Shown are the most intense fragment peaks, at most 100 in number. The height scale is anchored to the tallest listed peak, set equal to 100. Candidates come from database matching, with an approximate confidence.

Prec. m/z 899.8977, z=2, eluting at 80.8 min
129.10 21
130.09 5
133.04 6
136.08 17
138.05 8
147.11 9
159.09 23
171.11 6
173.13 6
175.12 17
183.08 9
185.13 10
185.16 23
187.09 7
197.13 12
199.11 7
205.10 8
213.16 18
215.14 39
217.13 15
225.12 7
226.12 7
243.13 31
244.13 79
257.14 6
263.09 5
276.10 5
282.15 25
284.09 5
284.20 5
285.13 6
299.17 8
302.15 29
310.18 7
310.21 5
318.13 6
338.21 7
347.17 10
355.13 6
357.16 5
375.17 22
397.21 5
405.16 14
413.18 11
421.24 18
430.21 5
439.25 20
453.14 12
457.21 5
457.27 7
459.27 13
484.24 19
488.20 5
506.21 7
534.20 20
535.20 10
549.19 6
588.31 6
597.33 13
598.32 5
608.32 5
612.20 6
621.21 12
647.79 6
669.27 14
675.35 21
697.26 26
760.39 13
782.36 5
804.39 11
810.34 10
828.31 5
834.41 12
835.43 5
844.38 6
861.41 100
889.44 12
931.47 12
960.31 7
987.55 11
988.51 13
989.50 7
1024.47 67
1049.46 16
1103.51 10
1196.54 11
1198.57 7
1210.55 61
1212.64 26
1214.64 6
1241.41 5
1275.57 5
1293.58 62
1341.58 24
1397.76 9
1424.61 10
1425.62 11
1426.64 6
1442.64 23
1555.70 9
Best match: SGVMMPFC(+57.02)EYISSYK (confident)
Modified residues: carbamidomethylation on C8
Chemical formula: C80H119N17O24S3
Explained intensity: 32%
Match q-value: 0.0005
Protein match: Inactive ribonuclease-like protein 9 (JEQ12_017984, A0A836D054)
Location: 434-448
Measured neutral mass: 1797.781 Da
Residues whose order the peaks leave open: S1-V3
Explained peaks: 129.10 -> y1-18, 130.09 -> y1-17, 133.04 -> imm. C(cam), 136.08 -> imm. Y, 147.11 -> y1, 226.12 -> b3-18, 244.13 -> b3, 310.18 -> y2, 347.17 -> a4, 357.16 -> b4-18, 375.17 -> b4, 397.21 -> y3, 405.16 -> int. PFC(+57.02), 453.14 -> int. C(+57.02)EY, 484.24 -> y4, 488.20 -> b5-18, 506.21 -> b5, 534.20 -> int. PFC(+57.02)E, 597.33 -> y5, 697.26 -> int. PFC(+57.02)EY, 760.39 -> y6, 810.34 -> int. PFC(+57.02)EYI, 889.44 -> y7, 1049.46 -> y8, 1196.54 -> y9, 1275.57 -> y10-18, 1293.58 -> y10, 1424.61 -> y11, 1425.62 -> y11 isotope

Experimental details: The analysed material came from Ovis aries. Sample details: strain: hair sheep. Digestion: trypsin. Measurements were performed with Q Exactive Plus as the instrument.